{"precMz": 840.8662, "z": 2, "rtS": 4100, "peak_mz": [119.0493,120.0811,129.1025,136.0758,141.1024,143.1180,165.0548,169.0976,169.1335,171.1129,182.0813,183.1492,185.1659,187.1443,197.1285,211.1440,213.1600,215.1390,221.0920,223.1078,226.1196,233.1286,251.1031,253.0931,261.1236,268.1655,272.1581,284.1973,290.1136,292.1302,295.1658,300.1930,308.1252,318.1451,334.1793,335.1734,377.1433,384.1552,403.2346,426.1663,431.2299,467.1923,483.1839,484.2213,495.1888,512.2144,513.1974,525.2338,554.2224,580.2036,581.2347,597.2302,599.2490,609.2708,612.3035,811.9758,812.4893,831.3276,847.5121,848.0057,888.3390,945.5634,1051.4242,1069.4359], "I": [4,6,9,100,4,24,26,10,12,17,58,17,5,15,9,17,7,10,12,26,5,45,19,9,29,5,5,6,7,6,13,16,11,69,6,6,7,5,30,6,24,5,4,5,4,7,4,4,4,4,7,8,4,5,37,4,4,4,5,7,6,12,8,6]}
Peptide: SYGSYGYAGYPYGLY
Estimated probability: 0.90
Chemical formula: C82H101N15O24
Calculated monoisotopic mass: 1679.7144 Da
Intensity explained: 47%
Measured neutral mass: 1679.718 Da
Order taken from the database: S1-Y2, S4-Y10, P11-G13
Interpreted peaks: Imm-Y (136.0758), int. GYP (318.1451), y1 (182.0813), y5 (612.3035), a2 (223.1078), int. PYGL (431.2299), b2 (251.1031), y2 (295.1658), b3 (308.1252), b6-H2O (597.2302), b10-H2O (1051.4242), b3-H2O (290.1136), b4-H2O (377.1433), int. GYA (292.1302), y3-H2O (334.1793), b10 (1069.4359), int. YGY (384.1552), b8-H2O (831.3276)

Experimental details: The sample under study is from Hermetia illucens. No digest: the peptides were measured without adding a protease. The peptide ions were fragmented by HCD; the mass spectrometer was Q Exactive HF-X.